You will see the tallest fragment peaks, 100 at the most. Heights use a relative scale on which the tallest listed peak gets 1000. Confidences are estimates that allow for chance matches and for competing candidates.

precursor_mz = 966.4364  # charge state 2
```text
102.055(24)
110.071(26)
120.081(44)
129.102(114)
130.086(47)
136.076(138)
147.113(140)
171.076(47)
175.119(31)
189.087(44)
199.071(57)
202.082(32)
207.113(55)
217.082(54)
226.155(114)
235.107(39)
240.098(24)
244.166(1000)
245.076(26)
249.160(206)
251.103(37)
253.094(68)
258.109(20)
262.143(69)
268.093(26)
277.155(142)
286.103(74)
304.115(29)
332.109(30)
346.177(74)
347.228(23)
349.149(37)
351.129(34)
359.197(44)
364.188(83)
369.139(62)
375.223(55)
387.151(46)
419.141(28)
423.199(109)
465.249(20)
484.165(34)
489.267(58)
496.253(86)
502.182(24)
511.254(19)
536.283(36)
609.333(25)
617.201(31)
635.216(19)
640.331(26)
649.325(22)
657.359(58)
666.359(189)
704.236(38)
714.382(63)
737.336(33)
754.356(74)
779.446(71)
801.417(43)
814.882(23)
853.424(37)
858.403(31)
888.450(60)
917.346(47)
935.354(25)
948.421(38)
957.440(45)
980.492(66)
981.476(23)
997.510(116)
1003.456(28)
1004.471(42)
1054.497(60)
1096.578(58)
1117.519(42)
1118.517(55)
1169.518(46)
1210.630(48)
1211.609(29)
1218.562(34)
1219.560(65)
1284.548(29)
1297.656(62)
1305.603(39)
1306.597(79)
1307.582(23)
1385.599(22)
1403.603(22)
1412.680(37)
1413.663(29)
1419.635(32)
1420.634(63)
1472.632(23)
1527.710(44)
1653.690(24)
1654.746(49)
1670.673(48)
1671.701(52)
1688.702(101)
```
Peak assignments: 147.113 y(1), 244.166 y(2), 359.197 y(3), 496.253 y(4), 609.333 y(5), 666.359 y(6), 779.446 y(7), 997.510 y(8), 1096.578 y(9), 1210.630 y(10), 1297.656 y(11), 649.325 y(11)^2, 1412.680 y(12), 1527.710 y(13), 814.882 y(14)^2, 858.403 y(15)^2, 217.082 b(2), 304.115 b(3), 635.216 b(6), 935.354 b(9), 1688.702 b(15), 129.102 y(1)-H2O, 130.086 y(1)-NH3, 226.155 y(2)-H2O, 980.492 y(8)-NH3, 640.331 y(11)-H2O^2, 199.071 b(2)-H2O, 286.103 b(3)-H2O, 387.151 b(4)-H2O, 502.182 b(5)-H2O, 617.201 b(6)-H2O, 704.236 b(7)-H2O, 917.346 b(9)-H2O, 102.055 a(1), 189.087 a(2), 957.440 prec-H2O^2, 202.082 int(SN), 253.094 int(HD), 332.109 int(TDD), 419.141 int(STDD), 423.199 int(GLHD), 110.071 immonium H
Match: ESSTDDSNVW(diox)IGLHDPK (fairly confident)
Molecular formula: C81H122N22O33 | Theoretical neutral mass: 1930.8545 Da | Error: +2.0 ppm | Intensity explained: 54% | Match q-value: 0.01 | Protein match: Lithostathine-1-beta (REG1B, P48304) | Location: 90-106 | Precursor neutral mass: 1930.858 Da | Order not fixed by the main ion series: E1-S2

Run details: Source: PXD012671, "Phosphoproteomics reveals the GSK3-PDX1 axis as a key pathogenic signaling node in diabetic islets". Species listed for the study: Homo sapiens and Mus musculus. The sample: material: pancreatic islets. Proteolysis: trypsin. Spectra were recorded on Q Exactive using HCD fragmentation.